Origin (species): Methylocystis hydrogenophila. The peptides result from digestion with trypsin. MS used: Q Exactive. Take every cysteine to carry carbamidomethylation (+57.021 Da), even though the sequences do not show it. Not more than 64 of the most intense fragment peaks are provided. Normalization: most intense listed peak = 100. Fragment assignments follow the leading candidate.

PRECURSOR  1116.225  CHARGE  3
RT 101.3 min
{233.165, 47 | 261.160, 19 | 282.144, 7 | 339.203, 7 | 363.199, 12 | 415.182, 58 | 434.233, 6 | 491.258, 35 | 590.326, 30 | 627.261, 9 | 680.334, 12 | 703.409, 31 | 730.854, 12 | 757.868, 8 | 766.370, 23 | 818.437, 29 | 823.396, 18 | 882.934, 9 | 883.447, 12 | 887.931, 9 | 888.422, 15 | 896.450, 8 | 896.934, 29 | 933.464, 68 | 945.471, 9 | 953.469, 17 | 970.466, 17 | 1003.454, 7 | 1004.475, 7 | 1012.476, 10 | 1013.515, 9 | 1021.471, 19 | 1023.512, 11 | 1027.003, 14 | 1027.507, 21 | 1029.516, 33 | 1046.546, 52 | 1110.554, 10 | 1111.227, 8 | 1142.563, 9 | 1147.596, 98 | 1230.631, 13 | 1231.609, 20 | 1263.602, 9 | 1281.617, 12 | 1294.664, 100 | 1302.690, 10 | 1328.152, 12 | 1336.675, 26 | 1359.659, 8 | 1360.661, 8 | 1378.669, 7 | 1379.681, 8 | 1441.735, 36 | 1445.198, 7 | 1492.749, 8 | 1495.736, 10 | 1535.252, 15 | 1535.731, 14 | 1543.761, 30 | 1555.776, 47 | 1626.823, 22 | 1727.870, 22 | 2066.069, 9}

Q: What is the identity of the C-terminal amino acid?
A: Arginine, written R.

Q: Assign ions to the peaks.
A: a2 233.165, b2 261.160, internal-PLQ 339.203, y3 363.199, internal-PTTD 415.182, y4 434.233, y5 491.258, y6 590.326, internal-PTTDPD 627.261, y7 703.409, y8 818.437, b16-NH3²⁺ 887.931, b16²⁺ 896.450, y9 933.464, b17²⁺ 953.469, b18²⁺ 1027.003, b18²⁺+i 1027.507, y10-NH3 1029.516, y10 1046.546, precursor-NH3³⁺ 1110.554, b20-NH3²⁺ 1142.563, y11 1147.596, y22²⁺ 1230.631, b11-H2O 1263.602, b11 1281.617, y12 1294.664, y24-NH3²⁺ 1328.152, y24²⁺ 1336.675, b12-H2O 1360.661, b12 1378.669, b12+i 1379.681, y13 1441.735, b27²⁺ 1492.749, y28-NH3²⁺ 1535.252, y28²⁺ 1543.761, y14 1555.776, y15 1626.823, y16 1727.870, y19 2066.069

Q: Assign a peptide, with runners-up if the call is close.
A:
#1 LFPTTDPDHKEPLQTANFFTIDDIVGASTR [secure, 99%]

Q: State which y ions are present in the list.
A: y3, y4, y5, y6, y7, y8, y9, y10, y11, y12, y13, y14, y15, y16, y19, y22, y24 and y28.